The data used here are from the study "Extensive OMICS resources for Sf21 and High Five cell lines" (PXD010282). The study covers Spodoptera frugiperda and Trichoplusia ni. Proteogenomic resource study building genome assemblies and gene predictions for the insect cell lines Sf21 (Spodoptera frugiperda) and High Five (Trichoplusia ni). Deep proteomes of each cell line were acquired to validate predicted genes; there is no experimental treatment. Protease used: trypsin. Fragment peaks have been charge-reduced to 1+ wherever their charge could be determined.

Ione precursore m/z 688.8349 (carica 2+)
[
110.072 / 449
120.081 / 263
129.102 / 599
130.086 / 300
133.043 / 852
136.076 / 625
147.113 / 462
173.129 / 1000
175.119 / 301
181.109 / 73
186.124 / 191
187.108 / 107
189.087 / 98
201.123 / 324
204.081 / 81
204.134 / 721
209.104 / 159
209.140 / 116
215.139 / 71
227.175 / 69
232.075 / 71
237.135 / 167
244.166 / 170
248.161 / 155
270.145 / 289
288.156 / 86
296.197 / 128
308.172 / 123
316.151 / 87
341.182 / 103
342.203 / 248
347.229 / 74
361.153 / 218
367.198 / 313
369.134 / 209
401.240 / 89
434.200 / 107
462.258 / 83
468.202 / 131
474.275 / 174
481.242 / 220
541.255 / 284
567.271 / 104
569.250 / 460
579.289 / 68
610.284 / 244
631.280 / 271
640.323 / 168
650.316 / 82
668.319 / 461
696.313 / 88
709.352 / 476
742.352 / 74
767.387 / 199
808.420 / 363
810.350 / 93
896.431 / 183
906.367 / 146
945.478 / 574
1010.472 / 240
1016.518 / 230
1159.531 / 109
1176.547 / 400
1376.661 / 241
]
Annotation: y1+ 147.11 | y2+ 204.13 | y3+ 367.20 | y4+ 481.24 | y5+ 610.28 | y6+ 709.35 | y7+ 808.42 | y8+ 945.48 | y9+ 1016.52 | y10+ 1176.55 | b2+ 201.12 | b3+ 361.15 | b5+ 569.25 | b6+ 668.32 | b7+ 767.39 | b8+ 896.43 | b9+ 1010.47 | y1-H2O+ 129.10 | y1-NH3+ 130.09 | y2-H2O+ 186.12 | y2-NH3+ 187.11 | y10-NH3+ 1159.53 | a2+ 173.13 | a5+ 541.26 | a6+ 640.32 | parent+ 1376.66 | int AH-CO 181.11 | int C[Carbamidomethyl]A-CO 204.08 | int AH 209.10 | int HV-CO 209.14 | int C[Carbamidomethyl]A 232.08 | int HV 237.14 | int AHV 308.17 | int C[Carbamidomethyl]AH 369.13 | int C[Carbamidomethyl]AHV 468.20 | immonium H 110.07 | immonium C(cam) 133.04 | immonium Y 136.08
Call: SLC[Carbamidomethyl]AHVVENYGK
Match probability: 0.99
Other candidates: none
Error: -0.1 ppm; Intensity explained: 78%; Cleavages seen: 10 of 11; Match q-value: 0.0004; From protein: Serine/threonine-protein phosphatase 4 regulatory subunit 3 isoform X1 (LOC118282045, A0A9R0DKW5); Species: Spodoptera frugiperda; Observed mass: 1375.655 Da